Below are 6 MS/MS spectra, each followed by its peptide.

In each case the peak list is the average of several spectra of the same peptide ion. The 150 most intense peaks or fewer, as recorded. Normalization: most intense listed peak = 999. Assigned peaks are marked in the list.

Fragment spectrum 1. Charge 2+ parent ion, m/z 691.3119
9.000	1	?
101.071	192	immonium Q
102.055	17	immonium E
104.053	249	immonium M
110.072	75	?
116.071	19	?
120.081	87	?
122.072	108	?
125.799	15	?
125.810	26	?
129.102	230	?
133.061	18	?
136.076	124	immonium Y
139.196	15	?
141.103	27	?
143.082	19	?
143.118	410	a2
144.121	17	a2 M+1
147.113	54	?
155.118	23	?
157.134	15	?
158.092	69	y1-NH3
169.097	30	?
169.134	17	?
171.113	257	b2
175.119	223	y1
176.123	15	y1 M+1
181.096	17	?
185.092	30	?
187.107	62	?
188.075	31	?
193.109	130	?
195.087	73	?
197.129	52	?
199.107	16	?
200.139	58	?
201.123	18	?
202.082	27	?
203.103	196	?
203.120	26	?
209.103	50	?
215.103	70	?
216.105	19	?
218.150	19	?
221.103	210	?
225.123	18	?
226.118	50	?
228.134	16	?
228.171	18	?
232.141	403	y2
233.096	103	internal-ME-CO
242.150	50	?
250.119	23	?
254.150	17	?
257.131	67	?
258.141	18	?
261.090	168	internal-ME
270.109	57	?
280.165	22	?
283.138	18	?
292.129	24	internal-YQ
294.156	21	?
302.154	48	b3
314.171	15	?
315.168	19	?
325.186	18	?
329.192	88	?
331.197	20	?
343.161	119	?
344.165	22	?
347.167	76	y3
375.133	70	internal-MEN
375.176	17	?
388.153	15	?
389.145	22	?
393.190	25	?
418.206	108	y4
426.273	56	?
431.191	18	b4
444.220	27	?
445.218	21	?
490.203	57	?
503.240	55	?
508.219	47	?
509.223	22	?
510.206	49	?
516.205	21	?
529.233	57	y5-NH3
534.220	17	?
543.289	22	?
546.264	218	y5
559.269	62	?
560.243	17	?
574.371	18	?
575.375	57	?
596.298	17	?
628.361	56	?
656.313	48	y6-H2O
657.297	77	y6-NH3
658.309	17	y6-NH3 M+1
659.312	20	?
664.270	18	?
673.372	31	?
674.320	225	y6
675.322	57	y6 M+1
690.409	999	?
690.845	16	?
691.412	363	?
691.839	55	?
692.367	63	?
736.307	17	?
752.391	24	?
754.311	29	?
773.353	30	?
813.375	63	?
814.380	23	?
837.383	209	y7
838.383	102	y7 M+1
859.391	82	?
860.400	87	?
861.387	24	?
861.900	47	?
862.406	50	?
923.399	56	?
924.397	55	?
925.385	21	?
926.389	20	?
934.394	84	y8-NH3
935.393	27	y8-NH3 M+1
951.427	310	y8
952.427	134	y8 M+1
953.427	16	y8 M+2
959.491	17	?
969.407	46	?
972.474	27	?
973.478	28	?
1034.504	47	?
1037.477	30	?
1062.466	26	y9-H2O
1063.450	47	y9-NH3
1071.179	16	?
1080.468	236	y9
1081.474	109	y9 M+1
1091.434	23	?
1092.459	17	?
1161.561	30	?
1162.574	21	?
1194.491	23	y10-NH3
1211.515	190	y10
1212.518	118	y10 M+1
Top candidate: AVMENYQQADGR (prob. 0.99)
Modifications: none | Chemical formula: C56H88N18O21S | Taxon: Escherichia coli | Order not fixed by the main ion series: A1-V2

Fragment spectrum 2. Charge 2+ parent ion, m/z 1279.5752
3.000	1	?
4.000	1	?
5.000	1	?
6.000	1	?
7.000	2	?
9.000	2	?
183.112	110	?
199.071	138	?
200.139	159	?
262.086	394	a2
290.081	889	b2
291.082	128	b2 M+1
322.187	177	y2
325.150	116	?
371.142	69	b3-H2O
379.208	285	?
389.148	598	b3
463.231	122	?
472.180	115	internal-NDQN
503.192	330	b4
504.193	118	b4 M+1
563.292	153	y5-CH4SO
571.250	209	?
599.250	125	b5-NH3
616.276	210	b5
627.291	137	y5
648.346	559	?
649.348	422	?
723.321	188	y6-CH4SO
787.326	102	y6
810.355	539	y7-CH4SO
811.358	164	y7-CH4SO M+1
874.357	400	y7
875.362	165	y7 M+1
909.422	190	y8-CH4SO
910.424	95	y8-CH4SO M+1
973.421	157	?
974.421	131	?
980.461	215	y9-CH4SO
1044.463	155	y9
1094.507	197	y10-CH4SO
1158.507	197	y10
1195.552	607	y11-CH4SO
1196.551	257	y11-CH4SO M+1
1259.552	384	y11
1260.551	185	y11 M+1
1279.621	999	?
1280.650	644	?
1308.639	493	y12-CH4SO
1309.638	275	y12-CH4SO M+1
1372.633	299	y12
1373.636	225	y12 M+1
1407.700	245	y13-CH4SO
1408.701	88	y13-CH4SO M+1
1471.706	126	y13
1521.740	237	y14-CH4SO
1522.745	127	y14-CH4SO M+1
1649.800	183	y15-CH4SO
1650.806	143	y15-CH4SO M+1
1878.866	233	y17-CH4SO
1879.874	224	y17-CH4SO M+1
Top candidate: C(cam)EVNINDQNVITNAVSC(cam)GTM(ox)FR (prob. 0.99)
Modifications: carbamidomethylation on C1, carbamidomethylation on C17 and oxidation on M20 | Chemical formula: C103H168N32O38S3 | Taxon: Escherichia coli | Order not fixed by the main ion series: C1-E2, N6-N9, A14-V15, G18-M20, F21-R22

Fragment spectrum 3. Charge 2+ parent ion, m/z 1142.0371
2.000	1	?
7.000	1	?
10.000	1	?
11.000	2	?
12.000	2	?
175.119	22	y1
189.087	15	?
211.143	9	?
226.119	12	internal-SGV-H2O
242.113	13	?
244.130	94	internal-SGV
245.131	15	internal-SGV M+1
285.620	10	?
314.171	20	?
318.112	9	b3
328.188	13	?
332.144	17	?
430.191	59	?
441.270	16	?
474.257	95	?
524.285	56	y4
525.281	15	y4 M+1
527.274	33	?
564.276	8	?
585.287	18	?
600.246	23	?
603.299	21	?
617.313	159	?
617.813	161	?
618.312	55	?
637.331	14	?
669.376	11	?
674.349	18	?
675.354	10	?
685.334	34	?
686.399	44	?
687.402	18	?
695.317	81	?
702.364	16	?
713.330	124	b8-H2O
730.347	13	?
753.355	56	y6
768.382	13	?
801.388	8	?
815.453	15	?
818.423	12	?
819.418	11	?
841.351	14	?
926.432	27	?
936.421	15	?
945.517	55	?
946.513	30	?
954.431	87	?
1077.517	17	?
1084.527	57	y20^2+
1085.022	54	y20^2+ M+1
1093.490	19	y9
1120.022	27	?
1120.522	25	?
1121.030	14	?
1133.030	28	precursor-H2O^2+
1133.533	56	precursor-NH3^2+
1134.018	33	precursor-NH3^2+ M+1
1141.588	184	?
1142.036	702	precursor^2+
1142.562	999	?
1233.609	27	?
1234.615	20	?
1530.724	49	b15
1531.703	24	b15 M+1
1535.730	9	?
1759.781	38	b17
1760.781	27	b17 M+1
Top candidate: DAMVASGVTTTRPQDNDTFTR (prob. 0.90)
Modifications: none | Chemical formula: C93H151N29O36S | Taxon: Escherichia coli | Order not fixed by the main ion series: A2-M3, V4-R12, P13-D15, N16-D17, T18-T20

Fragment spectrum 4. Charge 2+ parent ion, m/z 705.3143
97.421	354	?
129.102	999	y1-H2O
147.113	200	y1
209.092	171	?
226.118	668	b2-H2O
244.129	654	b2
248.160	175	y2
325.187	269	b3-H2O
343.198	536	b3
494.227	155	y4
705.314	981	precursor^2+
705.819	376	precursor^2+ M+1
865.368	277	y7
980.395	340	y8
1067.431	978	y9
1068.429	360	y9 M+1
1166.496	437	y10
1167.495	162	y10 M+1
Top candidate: DKVSN(deam)QQDDMTK (prob. 0.99)
Modifications: deamidation on N5 | Chemical formula: C55H92N16O25S | Taxon: Escherichia coli | Order not fixed by the main ion series: D1-K2, Q6-D8, D9-M10

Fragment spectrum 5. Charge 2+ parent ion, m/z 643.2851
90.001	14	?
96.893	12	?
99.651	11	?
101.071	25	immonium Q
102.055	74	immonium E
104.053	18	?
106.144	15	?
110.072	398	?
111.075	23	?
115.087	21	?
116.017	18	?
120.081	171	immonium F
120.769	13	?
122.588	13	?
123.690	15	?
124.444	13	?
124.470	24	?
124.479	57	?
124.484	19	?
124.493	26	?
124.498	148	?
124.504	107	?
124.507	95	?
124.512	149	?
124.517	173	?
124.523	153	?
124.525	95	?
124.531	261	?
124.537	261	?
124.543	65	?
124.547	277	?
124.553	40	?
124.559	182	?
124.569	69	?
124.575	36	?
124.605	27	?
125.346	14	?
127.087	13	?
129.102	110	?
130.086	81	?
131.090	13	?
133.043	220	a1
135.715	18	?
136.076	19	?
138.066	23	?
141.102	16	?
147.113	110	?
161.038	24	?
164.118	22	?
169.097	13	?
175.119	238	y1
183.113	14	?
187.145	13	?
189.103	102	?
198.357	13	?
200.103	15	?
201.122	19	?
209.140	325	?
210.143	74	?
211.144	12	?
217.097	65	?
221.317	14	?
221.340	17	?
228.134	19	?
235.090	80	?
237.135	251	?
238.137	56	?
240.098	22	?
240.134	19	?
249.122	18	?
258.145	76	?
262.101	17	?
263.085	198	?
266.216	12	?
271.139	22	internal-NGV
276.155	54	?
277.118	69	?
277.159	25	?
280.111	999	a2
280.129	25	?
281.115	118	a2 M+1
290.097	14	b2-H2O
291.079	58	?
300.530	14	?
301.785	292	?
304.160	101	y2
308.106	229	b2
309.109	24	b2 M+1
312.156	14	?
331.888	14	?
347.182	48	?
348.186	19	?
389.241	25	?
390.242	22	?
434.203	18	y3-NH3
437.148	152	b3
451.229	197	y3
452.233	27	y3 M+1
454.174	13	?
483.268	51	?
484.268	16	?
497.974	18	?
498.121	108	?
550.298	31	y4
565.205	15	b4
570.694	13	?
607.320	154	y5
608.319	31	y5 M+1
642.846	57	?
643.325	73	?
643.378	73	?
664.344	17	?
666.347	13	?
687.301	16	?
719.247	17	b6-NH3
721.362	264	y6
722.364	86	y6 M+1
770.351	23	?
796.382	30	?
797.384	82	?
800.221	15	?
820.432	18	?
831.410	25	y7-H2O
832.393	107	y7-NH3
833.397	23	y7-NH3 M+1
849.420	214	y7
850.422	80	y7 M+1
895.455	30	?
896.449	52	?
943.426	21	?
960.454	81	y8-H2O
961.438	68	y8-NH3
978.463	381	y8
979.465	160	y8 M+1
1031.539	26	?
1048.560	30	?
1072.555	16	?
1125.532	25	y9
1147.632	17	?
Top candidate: C(cam)FEQNGVFER (prob. 0.99)
Modifications: carbamidomethylation on C1 | Chemical formula: C55H80N16O18S | Taxon: Escherichia coli | Order not fixed by the main ion series: none

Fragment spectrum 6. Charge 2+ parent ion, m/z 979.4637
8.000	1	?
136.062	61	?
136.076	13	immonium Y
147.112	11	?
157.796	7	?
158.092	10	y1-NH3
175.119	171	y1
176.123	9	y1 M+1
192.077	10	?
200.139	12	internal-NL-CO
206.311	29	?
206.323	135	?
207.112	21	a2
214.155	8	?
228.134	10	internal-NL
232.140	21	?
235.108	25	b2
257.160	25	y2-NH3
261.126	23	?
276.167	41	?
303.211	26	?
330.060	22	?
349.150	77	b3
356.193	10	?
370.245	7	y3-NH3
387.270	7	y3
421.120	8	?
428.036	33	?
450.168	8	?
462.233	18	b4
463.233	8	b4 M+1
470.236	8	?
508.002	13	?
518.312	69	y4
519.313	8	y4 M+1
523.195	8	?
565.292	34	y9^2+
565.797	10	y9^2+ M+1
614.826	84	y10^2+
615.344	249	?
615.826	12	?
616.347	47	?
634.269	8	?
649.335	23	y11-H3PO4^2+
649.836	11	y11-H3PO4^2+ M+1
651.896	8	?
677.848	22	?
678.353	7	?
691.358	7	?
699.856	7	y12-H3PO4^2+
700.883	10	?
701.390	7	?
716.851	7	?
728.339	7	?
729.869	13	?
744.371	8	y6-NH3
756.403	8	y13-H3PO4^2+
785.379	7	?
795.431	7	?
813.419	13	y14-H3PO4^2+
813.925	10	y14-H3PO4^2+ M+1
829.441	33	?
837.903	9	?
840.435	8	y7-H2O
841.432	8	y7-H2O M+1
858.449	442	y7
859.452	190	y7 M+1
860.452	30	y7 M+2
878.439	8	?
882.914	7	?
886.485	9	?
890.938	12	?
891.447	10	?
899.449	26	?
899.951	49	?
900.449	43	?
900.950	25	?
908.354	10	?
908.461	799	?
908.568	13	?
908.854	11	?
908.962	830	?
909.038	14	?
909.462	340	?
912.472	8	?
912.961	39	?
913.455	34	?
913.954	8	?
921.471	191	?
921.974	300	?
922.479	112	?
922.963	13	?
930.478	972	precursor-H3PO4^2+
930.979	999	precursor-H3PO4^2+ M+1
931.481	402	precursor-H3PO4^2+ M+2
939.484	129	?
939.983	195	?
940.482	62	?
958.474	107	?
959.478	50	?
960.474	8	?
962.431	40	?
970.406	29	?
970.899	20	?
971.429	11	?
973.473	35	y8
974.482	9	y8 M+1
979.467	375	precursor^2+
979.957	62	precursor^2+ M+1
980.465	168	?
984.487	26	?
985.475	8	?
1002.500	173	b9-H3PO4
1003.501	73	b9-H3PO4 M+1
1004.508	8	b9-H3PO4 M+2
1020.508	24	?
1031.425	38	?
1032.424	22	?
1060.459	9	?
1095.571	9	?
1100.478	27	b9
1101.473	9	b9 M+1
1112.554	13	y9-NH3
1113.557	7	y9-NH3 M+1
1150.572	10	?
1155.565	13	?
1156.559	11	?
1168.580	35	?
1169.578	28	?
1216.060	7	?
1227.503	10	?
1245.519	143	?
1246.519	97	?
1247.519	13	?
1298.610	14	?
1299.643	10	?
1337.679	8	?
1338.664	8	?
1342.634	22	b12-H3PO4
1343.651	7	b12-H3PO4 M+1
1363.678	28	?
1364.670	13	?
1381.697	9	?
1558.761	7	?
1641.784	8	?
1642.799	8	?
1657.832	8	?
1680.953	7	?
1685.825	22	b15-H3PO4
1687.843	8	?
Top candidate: AYNLTS(ph)VRDPNEMLVR (prob. 0.85); alternatively AYNLT(ph)SVRDPNEMLVR (prob. 0.10)
Modifications: phosphorylation on S6 | Chemical formula: C80H133N24O29PS | Taxon: Escherichia coli | Order not fixed by the main ion series: A1-Y2, T5-S6, P10-E12, L14-V15

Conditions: Taxon: Escherichia coli. Fragmentation by HCD.